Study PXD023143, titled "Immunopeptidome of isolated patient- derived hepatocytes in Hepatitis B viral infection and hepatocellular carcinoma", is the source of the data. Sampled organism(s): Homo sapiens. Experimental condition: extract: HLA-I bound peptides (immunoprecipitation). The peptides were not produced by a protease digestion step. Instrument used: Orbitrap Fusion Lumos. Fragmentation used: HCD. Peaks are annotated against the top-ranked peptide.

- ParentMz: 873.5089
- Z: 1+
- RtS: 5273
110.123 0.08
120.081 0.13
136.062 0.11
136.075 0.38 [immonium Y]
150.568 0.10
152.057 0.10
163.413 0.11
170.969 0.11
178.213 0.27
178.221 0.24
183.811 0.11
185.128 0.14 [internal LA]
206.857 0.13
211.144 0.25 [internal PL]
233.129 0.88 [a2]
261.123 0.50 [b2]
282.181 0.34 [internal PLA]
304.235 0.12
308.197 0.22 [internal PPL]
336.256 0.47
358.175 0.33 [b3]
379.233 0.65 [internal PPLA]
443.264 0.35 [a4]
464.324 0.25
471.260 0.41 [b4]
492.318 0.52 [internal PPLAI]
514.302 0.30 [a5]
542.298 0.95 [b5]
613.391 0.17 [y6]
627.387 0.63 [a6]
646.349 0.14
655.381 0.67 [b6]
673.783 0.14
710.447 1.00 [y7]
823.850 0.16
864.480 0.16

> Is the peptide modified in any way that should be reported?
No modifications to list.

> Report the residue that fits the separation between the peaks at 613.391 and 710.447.
Gap of 97.056 observed, consistent with residue mass 97.053 for proline (P).

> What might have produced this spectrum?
{"YPPLAISL": "99%"}

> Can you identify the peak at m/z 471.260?
mz=471.260; ion=b4; description=the first 4 residues (YPPL), charge 1+